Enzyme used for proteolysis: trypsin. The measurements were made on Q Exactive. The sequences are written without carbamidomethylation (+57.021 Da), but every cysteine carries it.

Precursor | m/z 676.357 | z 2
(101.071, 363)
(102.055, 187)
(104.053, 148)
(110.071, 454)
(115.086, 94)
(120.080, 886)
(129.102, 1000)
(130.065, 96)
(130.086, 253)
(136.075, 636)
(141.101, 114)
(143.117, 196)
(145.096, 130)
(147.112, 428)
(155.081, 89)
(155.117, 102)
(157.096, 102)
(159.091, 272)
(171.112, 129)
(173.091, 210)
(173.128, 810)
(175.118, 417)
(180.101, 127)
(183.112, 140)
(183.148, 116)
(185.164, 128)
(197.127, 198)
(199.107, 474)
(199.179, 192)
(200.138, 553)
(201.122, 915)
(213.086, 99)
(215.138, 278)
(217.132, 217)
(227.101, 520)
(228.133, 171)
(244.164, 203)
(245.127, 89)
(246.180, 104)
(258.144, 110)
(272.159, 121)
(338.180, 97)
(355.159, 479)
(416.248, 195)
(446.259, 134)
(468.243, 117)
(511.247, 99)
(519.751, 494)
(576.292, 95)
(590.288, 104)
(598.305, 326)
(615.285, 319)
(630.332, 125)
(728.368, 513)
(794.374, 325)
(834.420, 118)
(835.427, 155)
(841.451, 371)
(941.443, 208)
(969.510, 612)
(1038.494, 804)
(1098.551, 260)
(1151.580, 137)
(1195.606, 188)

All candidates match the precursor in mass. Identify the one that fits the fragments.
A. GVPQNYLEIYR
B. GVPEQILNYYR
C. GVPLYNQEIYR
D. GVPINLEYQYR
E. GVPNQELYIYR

Candidate B, GVPEQILNYYR. Matched fragment ions of the b and y series: 6 for A, 11 for B, 6 for C, 6 for D and 6 for E.

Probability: 99%
Matched peaks: 101.071 is immonium Q | 102.055 is immonium E | 129.102 is a2 | 136.075 is immonium Y | 157.096 is b2 | 175.118 is y1 | 338.180 is y2 | 355.159 is int PEQ | 468.243 is int PEQI | 511.247 is b5 | 598.305 is y9++ | 615.285 is y4 | 728.368 is y5 | 841.451 is y6 | 969.510 is y7 | 1098.551 is y8 | 1195.606 is y9